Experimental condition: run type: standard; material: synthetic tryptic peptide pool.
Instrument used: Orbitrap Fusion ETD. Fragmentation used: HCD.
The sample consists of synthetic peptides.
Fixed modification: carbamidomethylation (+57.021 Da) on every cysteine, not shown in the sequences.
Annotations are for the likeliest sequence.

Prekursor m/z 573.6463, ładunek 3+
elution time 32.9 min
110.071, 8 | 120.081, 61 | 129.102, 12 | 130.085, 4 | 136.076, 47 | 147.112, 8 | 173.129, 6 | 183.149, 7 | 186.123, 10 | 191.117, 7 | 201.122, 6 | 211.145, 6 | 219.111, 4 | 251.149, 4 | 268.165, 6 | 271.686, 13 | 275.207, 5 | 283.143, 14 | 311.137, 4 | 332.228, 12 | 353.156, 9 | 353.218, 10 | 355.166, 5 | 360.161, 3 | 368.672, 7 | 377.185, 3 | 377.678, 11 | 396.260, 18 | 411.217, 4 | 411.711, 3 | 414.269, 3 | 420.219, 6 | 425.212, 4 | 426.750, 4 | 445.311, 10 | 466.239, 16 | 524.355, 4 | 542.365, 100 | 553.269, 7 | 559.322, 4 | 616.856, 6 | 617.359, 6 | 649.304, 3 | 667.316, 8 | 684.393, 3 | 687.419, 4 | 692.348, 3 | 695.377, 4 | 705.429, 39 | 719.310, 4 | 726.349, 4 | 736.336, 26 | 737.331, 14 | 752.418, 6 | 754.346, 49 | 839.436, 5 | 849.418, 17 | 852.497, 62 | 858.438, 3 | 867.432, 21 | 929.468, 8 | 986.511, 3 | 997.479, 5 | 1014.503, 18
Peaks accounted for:
y1: 147.112
y2: 275.207
y3: 332.228
y4: 445.311
y5: 542.365
y5 2+: 271.686
y6: 705.429
y6 2+: 353.218
y7: 852.497
y7 2+: 426.750
y13 2+: 752.418
b3: 353.156
b4: 466.239
b5: 553.269
b6: 667.316
b7: 754.346
b7 2+: 377.678
b8: 867.432
b9: 1014.503
y1-H2O: 129.102
y1-NH3: 130.085
b6-H2O: 649.304
b7-H2O: 736.336
b7-H2O 2+: 368.672
b8-H2O: 849.418
b8-H2O 2+: 425.212
b9-NH3: 997.479
a7: 726.349
a8: 839.436
a9: 986.511
int IS-CO: 173.129
int PL-CO: 183.149
int GK: 186.123
int IS: 201.122
int PL: 211.145
int HI: 251.149
int PLG: 268.165
int FY-CO: 283.143
int FY: 311.137
int PLGK: 396.260
Imm-H: 110.071
Imm-F: 120.081
Imm-Y: 136.076
b7-H2O M+1: 737.331
Top hit: NTHISNSLFYPLGKK
How sure: confident
Runners-up: none in contention
PTMs: none | Formula: C79H123N21O22 | Calculated mass: 1717.9152 Da | Mass error: +1.1 ppm | Matched intensity: 89% | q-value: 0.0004 | Observed mass: 1717.917 Da | Cleavage: one end was not made by the enzyme | Order taken from the database: N1-T2